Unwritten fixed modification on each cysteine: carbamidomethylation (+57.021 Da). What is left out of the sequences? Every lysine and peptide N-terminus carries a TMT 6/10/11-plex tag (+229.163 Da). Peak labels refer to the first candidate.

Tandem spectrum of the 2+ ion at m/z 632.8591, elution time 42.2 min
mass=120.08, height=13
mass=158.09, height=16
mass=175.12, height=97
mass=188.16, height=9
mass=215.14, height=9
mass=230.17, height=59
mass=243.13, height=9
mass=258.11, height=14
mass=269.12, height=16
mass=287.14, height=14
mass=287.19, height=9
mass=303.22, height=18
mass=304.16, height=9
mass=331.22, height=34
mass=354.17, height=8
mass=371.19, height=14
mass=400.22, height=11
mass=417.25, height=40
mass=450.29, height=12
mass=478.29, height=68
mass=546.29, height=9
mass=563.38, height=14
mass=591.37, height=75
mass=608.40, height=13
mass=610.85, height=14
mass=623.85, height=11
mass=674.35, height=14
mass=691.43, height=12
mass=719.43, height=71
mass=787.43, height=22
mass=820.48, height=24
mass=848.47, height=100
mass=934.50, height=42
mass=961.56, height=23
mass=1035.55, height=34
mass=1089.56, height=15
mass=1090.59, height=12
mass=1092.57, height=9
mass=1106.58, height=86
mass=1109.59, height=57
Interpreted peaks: 120.08 -> F immonium, 158.09 -> y1-NH3, 175.12 -> y1, 215.14 -> internal EL-CO, 230.17 -> cleaved tag, 243.13 -> internal EL, 258.11 -> internal QE, 287.14 -> y2-NH3, 303.22 -> a1, 304.16 -> y2, 331.22 -> b1, 371.19 -> internal LQE, 400.22 -> y3-NH3, 417.25 -> y3, 450.29 -> a2, 478.29 -> b2, 546.29 -> y4, 563.38 -> a3, 591.37 -> b3, 623.85 -> prec-H2O²⁺, 674.35 -> y5, 691.43 -> a4, 719.43 -> b4, 787.43 -> y6, 820.48 -> a5, 848.47 -> b5, 934.50 -> y7, 961.56 -> b6, 1090.59 -> b7
Match: TFLQELER
Confidence: secure, 99%
Molecular formula: C54[13C]4H94N13[15N]O17
Precursor error: +0.8 ppm
Bonds covered: 7 of 7
Organism: Rattus norvegicus
Residues the ladder does not order: none

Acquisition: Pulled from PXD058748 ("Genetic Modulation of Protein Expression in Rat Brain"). Source organism: Rattus norvegicus. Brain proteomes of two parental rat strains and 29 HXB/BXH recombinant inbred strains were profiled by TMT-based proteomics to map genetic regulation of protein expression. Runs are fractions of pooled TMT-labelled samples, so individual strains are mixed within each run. Experimental condition: material: whole brain. Enzyme used for proteolysis: trypsin. Acquisition details: instrument Orbitrap Fusion, fragmentation HCD.